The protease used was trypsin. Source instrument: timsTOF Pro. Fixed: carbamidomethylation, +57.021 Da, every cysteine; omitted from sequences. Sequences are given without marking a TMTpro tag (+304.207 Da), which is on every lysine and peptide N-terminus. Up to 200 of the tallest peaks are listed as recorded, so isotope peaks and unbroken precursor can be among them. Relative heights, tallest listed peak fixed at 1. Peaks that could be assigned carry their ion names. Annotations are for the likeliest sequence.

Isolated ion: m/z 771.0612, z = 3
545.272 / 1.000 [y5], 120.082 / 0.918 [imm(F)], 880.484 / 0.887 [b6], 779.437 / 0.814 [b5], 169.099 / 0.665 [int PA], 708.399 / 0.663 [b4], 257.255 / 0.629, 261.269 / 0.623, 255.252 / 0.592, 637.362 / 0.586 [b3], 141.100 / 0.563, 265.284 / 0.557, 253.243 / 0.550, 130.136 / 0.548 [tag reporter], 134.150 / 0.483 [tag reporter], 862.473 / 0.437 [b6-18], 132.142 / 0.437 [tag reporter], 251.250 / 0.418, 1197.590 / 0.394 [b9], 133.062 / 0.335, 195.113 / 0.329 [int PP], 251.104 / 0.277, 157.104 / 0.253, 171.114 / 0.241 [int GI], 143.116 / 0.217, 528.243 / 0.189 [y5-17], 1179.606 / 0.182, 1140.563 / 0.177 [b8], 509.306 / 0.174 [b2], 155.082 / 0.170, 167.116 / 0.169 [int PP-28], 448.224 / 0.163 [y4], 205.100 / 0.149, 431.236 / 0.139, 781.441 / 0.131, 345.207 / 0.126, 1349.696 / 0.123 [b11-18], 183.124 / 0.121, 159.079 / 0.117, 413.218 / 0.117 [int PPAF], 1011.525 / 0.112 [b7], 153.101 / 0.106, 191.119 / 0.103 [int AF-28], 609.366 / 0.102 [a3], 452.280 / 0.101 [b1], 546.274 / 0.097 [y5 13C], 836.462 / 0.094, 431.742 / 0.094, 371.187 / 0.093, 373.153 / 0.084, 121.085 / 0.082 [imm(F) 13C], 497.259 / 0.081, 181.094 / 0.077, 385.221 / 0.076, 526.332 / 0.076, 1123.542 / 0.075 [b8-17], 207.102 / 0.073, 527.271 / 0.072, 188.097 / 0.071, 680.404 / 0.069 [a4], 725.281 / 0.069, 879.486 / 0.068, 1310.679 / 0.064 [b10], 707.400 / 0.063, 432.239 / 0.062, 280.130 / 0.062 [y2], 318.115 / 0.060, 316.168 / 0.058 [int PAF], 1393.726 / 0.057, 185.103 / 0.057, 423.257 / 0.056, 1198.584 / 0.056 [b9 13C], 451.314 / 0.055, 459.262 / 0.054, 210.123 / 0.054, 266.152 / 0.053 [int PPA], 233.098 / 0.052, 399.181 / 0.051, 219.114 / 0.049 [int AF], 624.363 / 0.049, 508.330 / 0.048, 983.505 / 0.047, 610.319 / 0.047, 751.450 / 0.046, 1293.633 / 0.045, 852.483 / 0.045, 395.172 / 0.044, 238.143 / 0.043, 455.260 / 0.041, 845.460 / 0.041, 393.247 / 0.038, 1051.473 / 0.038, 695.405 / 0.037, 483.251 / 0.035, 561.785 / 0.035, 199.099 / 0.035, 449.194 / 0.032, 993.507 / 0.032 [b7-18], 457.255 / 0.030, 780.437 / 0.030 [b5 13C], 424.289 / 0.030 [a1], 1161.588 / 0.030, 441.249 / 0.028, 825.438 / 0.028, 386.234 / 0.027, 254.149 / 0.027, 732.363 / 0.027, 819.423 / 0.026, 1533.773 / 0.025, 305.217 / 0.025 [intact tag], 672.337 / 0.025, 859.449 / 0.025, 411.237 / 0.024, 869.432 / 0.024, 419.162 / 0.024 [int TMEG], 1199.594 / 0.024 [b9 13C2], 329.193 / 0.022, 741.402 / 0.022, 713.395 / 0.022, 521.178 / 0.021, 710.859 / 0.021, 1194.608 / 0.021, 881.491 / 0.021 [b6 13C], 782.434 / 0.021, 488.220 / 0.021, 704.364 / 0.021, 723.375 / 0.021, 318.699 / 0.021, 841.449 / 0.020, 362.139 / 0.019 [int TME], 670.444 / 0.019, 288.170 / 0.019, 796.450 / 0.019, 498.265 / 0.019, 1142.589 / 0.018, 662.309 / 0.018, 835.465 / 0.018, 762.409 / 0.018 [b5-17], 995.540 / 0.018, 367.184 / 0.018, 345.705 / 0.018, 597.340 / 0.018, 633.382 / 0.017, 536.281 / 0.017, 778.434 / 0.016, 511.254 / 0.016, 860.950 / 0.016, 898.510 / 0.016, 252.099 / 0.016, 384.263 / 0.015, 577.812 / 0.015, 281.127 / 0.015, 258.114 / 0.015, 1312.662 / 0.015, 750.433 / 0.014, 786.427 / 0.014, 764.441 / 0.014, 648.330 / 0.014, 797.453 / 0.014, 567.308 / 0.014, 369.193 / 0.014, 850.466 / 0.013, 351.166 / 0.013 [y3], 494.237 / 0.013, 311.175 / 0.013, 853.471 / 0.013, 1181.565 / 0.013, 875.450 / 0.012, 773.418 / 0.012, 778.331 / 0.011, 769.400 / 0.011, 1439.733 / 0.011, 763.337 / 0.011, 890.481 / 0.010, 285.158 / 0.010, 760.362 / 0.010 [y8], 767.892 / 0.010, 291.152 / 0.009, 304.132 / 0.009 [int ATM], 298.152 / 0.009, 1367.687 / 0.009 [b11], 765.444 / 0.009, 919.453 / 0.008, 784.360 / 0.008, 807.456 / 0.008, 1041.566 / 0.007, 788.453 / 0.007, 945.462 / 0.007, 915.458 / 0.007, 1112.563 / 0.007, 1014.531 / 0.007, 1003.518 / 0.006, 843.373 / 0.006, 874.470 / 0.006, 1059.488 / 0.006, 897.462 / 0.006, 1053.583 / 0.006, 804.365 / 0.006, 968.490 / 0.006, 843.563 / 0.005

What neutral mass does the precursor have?
It comes to 2310.162 Da, via (m/z − 1.00728) × 3.

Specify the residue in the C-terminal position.
Asparagine, i.e. N.

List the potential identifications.
FGQAATMEGIGAIGGTPPAFN (0.99)

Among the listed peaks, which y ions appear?
y2, y3, y4, y5 and y8.

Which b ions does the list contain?
b1, b2, b3, b4, b5, b6, b7, b8, b9, b10 and b11.